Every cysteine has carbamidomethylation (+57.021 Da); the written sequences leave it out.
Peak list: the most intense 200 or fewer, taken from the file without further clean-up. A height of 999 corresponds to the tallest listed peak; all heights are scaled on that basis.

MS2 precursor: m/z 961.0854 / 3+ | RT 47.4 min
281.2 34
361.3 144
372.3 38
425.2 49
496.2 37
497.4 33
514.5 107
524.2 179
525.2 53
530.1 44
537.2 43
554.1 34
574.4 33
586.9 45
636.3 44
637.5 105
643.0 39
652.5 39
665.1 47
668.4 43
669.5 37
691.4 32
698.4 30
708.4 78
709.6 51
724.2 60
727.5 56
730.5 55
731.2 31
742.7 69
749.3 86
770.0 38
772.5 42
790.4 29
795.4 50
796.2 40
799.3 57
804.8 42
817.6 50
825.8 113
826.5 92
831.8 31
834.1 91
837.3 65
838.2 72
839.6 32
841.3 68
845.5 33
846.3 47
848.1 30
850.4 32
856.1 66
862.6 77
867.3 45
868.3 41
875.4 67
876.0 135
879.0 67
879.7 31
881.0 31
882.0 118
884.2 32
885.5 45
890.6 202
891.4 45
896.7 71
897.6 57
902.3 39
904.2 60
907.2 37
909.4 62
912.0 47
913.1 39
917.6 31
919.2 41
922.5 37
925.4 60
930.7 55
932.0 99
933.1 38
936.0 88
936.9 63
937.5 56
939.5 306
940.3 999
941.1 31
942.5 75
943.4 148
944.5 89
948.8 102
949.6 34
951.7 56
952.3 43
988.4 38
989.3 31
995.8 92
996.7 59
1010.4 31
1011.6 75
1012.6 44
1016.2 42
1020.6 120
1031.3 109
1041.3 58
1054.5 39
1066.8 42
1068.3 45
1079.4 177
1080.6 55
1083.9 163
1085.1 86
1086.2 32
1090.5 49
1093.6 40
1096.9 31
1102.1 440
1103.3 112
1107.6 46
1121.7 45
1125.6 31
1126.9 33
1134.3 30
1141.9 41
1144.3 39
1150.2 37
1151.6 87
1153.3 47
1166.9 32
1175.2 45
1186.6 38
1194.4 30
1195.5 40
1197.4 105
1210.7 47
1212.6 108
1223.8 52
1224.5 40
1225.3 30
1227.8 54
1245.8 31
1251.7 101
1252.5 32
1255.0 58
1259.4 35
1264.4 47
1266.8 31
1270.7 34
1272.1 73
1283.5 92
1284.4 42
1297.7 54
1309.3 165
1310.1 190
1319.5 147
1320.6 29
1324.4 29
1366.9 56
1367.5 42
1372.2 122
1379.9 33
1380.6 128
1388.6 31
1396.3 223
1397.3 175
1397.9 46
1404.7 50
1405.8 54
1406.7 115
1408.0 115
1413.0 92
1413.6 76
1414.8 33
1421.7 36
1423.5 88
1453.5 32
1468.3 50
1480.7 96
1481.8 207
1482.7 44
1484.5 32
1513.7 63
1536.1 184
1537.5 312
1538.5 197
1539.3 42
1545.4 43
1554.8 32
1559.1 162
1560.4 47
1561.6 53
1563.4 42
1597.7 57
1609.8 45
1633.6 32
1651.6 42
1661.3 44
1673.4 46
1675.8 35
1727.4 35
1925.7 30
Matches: {"YSIADYELM(ox)PTIAISDADM(ox)MMDQPK": 0.65, "YSIADYELM(ox)PTIAISDADMM(ox)MDQPK": 0.10, "YSIADYELM(ox)PTIAISDADMMM(ox)DQPK": 0.10}
The fragments leave the site open.
Observed mass: 2880.234 Da
Peaks accounted for under the best match: y3 (372.3), y6 (749.3), y10 (1197.4), y16^2 (890.6), y18^2 (1020.6), b12 (1413.6), b14 (1597.7), b17^2 (936.0), b23^2 (1319.5), y12-NH3 (1380.6), b15-H2O^2 (834.1), b12 isotope (1414.8)

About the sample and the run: The study covers Acetobacterium wieringae and Anaerotignum neopropionicum DSM 3847. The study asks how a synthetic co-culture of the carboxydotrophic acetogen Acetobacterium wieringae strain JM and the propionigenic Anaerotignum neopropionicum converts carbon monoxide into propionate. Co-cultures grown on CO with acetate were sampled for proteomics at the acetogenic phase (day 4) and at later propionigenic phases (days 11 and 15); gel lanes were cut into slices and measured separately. Conditions of this sample: strain: Acetobacterium wieringae strain JM + Anaerotignum neopropionicum DSM 3847; material: cell pellet; treatment: carbon monoxide with 20 mM acetate; medium: basal medium with 1 mM formate, 0.1 g/L yeast extract, 20 mM acetate, CO/N2/CO2 (50:30:20) headspace; time: day 15; extract: SDS lysate, in-gel trypsin digest; fraction: gel slice 1. The proteins were cleaved with trypsin. Note that the data were acquired on LTQ Orbitrap with CID fragmentation. Low-resolution MS/MS; allow 0.5 m/z on fragment masses.